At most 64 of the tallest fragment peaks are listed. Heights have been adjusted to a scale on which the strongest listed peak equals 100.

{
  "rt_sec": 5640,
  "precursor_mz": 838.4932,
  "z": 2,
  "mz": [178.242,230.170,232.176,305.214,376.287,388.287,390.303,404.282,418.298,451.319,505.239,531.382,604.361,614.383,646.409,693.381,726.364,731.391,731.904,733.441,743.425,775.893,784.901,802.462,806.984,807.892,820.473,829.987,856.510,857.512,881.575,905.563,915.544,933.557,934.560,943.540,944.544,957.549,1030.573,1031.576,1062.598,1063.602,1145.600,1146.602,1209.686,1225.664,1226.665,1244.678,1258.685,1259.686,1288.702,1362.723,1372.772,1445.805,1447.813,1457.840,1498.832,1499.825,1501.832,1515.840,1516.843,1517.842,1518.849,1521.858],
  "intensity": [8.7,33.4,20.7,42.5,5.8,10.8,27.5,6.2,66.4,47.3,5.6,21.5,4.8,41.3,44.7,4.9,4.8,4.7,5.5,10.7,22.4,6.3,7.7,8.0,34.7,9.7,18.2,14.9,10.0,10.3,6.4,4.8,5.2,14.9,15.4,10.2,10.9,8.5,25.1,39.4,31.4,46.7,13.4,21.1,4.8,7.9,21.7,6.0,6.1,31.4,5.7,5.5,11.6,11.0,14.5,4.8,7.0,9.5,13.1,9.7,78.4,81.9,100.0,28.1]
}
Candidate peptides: {"[TMTpro]-LLDSSLEYK[TMTpro]": "confident, 99%"}
Modified residues: a TMTpro tag on the N-terminus and a TMTpro tag on K9; Chemical formula: C64[13C]14H128N12[15N]4O23; Calculated monoisotopic mass: 1674.9689 Da; Precursor mass error: +1.7 ppm; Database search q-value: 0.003; Precursor neutral mass: 1674.972 Da; Stretches of unproven order: none
Identified fragments: [(451.319, "y1"), (614.383, "y2"), (743.425, "y3"), (856.510, "y4"), (943.540, "y5"), (1030.573, "y6"), (1145.600, "y7"), (1258.685, "y8"), (418.298, "b1"), (531.382, "b2"), (646.409, "b3"), (733.441, "b4"), (820.473, "b5"), (933.557, "b6"), (1062.598, "b7"), (1225.664, "b8"), (802.462, "b5-H2O"), (915.544, "b6-H2O"), (390.303, "a1"), (905.563, "a6"), (305.214, "tag ion"), (857.512, "y4 isotope"), (934.560, "b6 isotope"), (944.544, "y5 isotope")]

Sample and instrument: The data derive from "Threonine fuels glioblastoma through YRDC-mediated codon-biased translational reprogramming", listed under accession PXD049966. This sample is of Homo sapiens origin. Conditions of this sample: strain: GSC456; material: glioblastoma stem cells; health: glioblastoma; fraction: 04. Digested with trypsin. Acquired on Orbitrap Fusion Lumos with HCD.